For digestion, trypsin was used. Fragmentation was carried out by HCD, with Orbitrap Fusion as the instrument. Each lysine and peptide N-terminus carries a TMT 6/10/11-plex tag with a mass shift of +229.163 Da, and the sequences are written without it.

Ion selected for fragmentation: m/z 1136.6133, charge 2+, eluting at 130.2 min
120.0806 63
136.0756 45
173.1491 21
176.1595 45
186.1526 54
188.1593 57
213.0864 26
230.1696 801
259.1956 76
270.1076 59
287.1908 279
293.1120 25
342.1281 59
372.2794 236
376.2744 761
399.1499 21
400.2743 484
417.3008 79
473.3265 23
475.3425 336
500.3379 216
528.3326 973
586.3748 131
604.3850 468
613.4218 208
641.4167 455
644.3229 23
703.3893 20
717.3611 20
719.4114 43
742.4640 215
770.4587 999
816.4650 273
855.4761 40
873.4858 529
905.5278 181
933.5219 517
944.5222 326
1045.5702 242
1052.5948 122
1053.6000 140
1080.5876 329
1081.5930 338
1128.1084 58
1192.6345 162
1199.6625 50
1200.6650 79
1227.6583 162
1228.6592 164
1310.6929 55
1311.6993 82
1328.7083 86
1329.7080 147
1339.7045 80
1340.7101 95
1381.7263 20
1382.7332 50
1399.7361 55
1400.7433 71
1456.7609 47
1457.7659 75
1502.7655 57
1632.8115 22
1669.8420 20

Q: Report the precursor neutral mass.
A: 2271.212 Da, where the mass equals 2 times (m/z − 1.00728).

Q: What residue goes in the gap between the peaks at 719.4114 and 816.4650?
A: The residue mass of proline (P) is 97.0528, which matches the gap of 97.0536.

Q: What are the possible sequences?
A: GLQLEYFFTAGPDEVK - 0.99

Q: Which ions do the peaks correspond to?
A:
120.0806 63 immonium F
136.0756 45 immonium Y
173.1491 21 none
176.1595 45 none
186.1526 54 none
188.1593 57 none
213.0864 26 internal PD
230.1696 801 intact tag
259.1956 76 a_1
270.1076 59 internal GPD
287.1908 279 b_1
293.1120 25 internal EY
342.1281 59 internal PDE
372.2794 236 a_2
376.2744 761 y_1
399.1499 21 internal GPDE
400.2743 484 b_2
417.3008 79 none
473.3265 23 none
475.3425 336 y_2
500.3379 216 a_3
528.3326 973 b_3
586.3748 131 y_3-H2O
604.3850 468 y_3
613.4218 208 a_4
641.4167 455 b_4
644.3229 23 none
703.3893 20 none
717.3611 20 none
719.4114 43 y_4
742.4640 215 a_5
770.4587 999 b_5
816.4650 273 y_5
855.4761 40 y_6-H2O
873.4858 529 y_6
905.5278 181 a_6
933.5219 517 b_6
944.5222 326 y_7
1045.5702 242 y_8
1052.5948 122 a_7
1053.6000 140 a_7 iso1
1080.5876 329 b_7
1081.5930 338 b_7 iso1
1128.1084 58 precursor-NH3++
1192.6345 162 y_9
1199.6625 50 a_8
1200.6650 79 none
1227.6583 162 b_8
1228.6592 164 b_8 iso1
1310.6929 55 b_9-H2O
1311.6993 82 b_9-H2O iso1
1328.7083 86 b_9
1329.7080 147 none
1339.7045 80 y_10
1340.7101 95 y_10 iso1
1381.7263 20 b_10-H2O
1382.7332 50 none
1399.7361 55 b_10
1400.7433 71 b_10 iso1
1456.7609 47 b_11
1457.7659 75 b_11 iso1
1502.7655 57 y_11
1632.8115 22 none
1669.8420 20 none

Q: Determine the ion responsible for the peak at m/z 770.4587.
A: m/z 770.4587 corresponds to b_5, i.e. the first 5 residues (GLQLE), charge 1+.

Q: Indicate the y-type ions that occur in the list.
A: y1, y2, y3, y4, y5, y6, y7, y8, y9, y10 and y11.